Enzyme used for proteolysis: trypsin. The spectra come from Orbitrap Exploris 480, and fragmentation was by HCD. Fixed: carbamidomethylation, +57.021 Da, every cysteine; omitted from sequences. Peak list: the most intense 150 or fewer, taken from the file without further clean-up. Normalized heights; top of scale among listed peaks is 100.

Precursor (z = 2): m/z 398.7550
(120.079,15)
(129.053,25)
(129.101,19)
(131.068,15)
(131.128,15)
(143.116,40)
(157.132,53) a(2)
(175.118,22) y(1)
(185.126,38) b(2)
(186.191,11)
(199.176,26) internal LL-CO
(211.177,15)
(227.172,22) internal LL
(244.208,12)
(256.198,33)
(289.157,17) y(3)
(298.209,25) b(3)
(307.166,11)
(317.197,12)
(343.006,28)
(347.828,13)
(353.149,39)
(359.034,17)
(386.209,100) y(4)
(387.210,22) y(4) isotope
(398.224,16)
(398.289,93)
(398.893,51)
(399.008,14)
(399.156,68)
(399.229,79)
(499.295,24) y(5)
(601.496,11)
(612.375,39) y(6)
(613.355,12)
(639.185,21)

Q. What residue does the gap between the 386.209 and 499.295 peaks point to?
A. The interval measures 113.086 and matches leucine or isoleucine (L/I), residue mass 113.084.

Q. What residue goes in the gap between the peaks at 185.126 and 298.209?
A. The spacing of 113.083 matches leucine or isoleucine (L/I), whose residue mass is 113.084.

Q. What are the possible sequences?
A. {"ALLLPGGR": "98%"}

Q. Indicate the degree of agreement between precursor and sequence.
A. The m/z should be 398.7556 in theory, so the error is -1.5 ppm.

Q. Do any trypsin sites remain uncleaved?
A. Missed sites: 0.

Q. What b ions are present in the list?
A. b2 and b3.